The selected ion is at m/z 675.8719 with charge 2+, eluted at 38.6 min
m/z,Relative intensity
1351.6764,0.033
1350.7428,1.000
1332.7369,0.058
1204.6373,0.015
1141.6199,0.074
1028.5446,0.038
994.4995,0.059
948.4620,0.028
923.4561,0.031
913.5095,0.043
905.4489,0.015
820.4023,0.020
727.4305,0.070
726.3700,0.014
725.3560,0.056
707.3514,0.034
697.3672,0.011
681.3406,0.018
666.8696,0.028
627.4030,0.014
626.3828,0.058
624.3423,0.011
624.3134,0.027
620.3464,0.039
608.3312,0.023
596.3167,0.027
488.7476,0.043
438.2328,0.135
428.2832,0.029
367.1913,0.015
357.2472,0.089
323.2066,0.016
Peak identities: nothing assigned
Best candidate: no reliable match
Observed mass: 1349.729 Da

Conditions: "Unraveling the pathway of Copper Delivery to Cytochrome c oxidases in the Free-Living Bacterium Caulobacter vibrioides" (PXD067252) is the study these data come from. The sample under study is from Caulobacter vibrioides NA1000. Experimental condition: strain: NA1000; material: whole cells. Protease: trypsin. Acquisition instrument: timsTOF Pro.